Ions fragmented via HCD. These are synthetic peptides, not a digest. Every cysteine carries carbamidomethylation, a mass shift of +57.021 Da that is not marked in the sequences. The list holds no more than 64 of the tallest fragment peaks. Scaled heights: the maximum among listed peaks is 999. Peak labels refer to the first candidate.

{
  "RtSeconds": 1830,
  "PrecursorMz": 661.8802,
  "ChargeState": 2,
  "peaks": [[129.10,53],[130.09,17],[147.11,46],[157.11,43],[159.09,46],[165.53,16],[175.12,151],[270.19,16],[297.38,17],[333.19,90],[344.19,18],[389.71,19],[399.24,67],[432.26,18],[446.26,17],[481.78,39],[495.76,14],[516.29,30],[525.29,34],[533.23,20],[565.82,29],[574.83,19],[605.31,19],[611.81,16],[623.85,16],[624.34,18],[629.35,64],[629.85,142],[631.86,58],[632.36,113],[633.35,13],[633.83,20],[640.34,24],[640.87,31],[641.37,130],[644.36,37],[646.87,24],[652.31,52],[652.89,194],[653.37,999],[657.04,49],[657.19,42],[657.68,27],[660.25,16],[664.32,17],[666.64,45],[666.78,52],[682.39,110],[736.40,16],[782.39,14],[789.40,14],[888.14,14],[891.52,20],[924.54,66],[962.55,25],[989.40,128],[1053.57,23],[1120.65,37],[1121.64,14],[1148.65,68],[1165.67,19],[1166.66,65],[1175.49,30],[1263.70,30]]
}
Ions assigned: 175.12 y(1); 432.26 y(4); 682.39 y(6); 924.54 y(8); 1053.57 y(9); 1166.66 y(10); 270.19 b(2); 399.24 b(3); 641.37 b(5); 389.71 b(6) 2+; 891.52 b(7); 446.26 b(7) 2+; 962.55 b(8); 481.78 b(8) 2+; 525.29 b(9) 2+; 1148.65 b(10); 574.83 b(10) 2+; 157.11 y(1)-H2O; 344.19 y(3)-NH3; 333.19 y(6)-NH3 2+; 624.34 b(5)-NH3; 516.29 b(9)-H2O 2+; 565.82 b(10)-H2O 2+; 1120.65 a(10); 652.89 precursor-H2O 2+; 653.37 precursor-NH3 2+
First choice: RLELEHLASVR, 99%
Mods: none
Error: -0.6 ppm
Matched intensity: 63%
Bonds covered: 9 of 10